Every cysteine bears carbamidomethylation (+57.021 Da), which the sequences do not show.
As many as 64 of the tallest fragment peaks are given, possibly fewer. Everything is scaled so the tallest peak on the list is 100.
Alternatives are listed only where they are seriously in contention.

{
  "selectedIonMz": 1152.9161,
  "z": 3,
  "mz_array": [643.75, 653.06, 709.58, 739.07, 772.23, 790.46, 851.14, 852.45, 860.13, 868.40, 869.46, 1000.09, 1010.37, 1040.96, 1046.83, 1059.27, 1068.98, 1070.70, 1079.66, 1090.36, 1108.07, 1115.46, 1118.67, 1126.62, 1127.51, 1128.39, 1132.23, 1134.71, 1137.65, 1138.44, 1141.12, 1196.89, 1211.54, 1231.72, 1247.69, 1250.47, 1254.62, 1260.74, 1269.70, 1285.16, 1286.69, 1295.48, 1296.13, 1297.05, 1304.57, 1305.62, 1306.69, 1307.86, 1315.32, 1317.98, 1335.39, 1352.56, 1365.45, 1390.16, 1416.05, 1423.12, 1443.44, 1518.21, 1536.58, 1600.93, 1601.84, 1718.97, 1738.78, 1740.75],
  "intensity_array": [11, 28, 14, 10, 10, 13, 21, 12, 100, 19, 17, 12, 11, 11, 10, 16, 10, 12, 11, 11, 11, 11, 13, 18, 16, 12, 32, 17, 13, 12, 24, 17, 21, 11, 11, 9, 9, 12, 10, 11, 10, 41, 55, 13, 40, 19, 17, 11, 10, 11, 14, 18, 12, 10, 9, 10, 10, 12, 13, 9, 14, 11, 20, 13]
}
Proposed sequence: FCDAFNIPIVTFVDVPGFLPGTNQEYGGIIR 0.60
Peak labels:
653.06 → y12^2
709.58 → y13^2
860.13 → y16^2
868.40 → b7
1090.36 → y20^2
1295.48 → y24^2
1304.57 → y12
1305.62 → y12 M+1
1390.16 → b25^2
1518.21 → y28^2
1718.97 → y16
1738.78 → b15

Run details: The origin of the sample is Magallana gigas. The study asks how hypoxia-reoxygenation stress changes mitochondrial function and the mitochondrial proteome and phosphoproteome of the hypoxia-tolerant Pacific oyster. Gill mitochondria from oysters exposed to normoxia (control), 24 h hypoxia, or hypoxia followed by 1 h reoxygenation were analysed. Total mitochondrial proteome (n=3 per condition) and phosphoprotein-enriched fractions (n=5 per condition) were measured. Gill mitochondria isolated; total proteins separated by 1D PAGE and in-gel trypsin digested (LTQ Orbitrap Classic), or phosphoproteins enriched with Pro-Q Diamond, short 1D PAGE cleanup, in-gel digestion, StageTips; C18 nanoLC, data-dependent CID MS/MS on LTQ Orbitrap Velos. The sample: material: gill mitochondria; extract: phosphoprotein-enriched mitochondrial proteins. The proteins were cleaved with trypsin. Fragment masses are of low resolution, good to about 0.5 m/z.